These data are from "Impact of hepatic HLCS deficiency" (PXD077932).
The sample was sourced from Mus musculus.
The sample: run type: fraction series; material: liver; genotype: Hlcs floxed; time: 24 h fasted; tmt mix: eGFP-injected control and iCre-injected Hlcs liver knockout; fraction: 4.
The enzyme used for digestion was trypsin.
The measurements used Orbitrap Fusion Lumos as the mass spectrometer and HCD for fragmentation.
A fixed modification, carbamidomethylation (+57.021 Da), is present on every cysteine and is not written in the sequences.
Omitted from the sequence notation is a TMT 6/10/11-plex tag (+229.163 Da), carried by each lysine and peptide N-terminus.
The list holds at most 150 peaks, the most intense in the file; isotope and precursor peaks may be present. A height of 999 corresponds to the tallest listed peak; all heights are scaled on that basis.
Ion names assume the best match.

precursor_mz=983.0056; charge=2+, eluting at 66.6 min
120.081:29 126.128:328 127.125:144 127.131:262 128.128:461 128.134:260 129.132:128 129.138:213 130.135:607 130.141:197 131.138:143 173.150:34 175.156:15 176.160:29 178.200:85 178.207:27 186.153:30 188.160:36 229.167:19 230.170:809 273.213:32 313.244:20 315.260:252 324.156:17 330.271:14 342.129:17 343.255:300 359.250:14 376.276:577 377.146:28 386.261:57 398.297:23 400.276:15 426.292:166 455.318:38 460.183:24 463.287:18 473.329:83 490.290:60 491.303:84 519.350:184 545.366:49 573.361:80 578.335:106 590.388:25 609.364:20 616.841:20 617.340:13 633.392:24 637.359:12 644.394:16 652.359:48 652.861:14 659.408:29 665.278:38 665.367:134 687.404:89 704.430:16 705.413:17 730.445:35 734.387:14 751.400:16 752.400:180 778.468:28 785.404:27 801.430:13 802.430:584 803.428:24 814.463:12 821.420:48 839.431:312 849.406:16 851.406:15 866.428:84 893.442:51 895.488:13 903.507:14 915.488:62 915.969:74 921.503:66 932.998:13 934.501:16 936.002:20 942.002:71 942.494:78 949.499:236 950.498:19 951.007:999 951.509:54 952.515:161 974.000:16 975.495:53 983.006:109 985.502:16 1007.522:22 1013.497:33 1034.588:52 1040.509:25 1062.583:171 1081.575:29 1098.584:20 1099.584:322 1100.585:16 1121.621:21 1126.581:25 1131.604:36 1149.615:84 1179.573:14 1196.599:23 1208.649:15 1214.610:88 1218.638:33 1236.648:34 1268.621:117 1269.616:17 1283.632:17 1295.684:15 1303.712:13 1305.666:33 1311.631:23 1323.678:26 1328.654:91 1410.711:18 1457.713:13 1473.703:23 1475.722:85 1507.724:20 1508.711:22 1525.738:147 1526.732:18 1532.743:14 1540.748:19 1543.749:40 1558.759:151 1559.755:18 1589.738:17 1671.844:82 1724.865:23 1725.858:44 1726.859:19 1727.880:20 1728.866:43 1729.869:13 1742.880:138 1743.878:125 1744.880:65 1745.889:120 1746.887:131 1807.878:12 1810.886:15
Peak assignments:
ion	m/z
F immonium	120.081
tag reporter	126.128
tag reporter	127.125
tag reporter	127.131
tag reporter	128.128
tag reporter	128.134
tag reporter	129.132
tag reporter	129.138
tag reporter	130.135
tag reporter	130.141
tag reporter	131.138
cleaved tag	230.170
a1	315.260
b1	343.255
y1-NH3	359.250
y1	376.276
internal FND	377.146
b2-CH4SO	426.292
b2	490.290
y2	491.303
b3-CH4SO	573.361
y3	578.335
a3	609.364
b3	637.359
y4	665.367
b4-CH4SO	687.404
b4	751.400
y5	752.400
b5-CH4SO	802.430
b5-CH4SO 13C	803.428
y6-H2O	821.420
y6	839.431
b5-NH3	849.406
b5	866.428
y7-H2O	934.501
b6-CH4SO	949.499
b6-CH4SO 13C	950.498
precursor-CH4SO^2	951.007
precursor-CH4SO^2 13C	951.509
y7	952.515
precursor-H2O^2	974.000
precursor^2	983.006
a6	985.502
b6	1013.497
b7-CH4SO	1062.583
y8-H2O	1081.575
a7	1098.584
y8	1099.584
y8 13C	1100.585
b7	1126.581
b8-CH4SO	1149.615
y9	1214.610
b9-CH4SO	1236.648
y10-NH3	1311.631
b10-CH4SO	1323.678
y10	1328.654
b11-CH4SO	1410.711
y11-H2O	1457.713
y11	1475.722
b12-CH4SO	1525.738
b12-CH4SO 13C	1526.732
y12-CH4SO	1558.759
y12-CH4SO 13C	1559.755
b12	1589.738
Candidates:
1. LM[Oxidation]FNDFLSSSSDK, 0.99
Modifications: oxidation on M2
Elemental formula: C81[13C]8H139N17[15N]2O28S
Theoretical neutral mass: 1963.9967 Da
Mass error: -0.0 ppm
Matched intensity: 75%
Bonds covered: 12 of 12
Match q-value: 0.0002
Protein: Hydroxymethylglutaryl-CoA synthase, mitochondrial (Hmgcs2, P54869)
Residues: 315-327
Precursor neutral mass: 1963.997 Da